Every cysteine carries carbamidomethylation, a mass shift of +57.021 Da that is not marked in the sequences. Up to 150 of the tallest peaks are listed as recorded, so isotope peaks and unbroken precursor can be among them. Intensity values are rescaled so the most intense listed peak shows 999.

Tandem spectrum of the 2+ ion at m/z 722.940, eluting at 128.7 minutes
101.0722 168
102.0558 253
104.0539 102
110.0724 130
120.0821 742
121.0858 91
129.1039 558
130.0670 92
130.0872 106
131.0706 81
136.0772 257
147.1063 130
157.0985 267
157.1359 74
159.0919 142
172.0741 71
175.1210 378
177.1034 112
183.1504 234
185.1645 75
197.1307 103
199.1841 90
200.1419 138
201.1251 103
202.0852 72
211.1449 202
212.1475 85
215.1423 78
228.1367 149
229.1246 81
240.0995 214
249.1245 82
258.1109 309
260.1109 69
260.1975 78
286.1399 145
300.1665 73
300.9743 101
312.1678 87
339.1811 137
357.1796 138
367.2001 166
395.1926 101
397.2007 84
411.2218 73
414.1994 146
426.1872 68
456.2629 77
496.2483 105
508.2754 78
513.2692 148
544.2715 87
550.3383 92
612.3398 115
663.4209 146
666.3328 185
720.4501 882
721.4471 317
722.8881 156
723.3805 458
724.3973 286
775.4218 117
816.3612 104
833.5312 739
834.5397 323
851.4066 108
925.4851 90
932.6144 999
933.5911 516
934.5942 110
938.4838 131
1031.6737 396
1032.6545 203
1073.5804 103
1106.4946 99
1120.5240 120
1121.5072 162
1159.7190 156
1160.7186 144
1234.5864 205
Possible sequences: {"GVEQVVLGLYIVR": "99%"}
Formula: C67H113N17O18
Calculated mass: 1443.8449 Da
Species: Homo sapiens
Precursor neutral mass: 1443.865 Da
Order not shown by the fragments: G1-V2, Y10-V12
Fragment assignments: 932.6144 -> y8, 720.4501 -> y6, 833.5312 -> y7, 129.1039 -> a2, 1031.6737 -> y9, 175.1210 -> y1, 834.5397 -> y7 13C, 721.4471 -> y6 13C, 157.0985 -> b2, 136.0772 -> immonium Y, 102.0558 -> immonium E, 101.0722 -> immonium Q, 1159.7190 -> y10, 513.2692 -> b5, 414.1994 -> b4, 663.4209 -> y5, 286.1399 -> b3, 1160.7186 -> y10 13C, 357.1796 -> int(VEQ), 612.3398 -> b6, 496.2483 -> b5-17, 550.3383 -> y4

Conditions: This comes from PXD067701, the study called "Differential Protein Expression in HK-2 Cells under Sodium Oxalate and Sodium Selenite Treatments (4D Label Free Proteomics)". The sample comes from Homo sapiens. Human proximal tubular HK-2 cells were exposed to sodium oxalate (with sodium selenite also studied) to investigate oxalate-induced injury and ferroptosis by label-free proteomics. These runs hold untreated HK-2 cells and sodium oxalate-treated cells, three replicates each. Sample details: strain: HK-2; material: cells. The enzyme used for digestion was trypsin. Acquisition details: instrument Q Exactive, fragmentation HCD.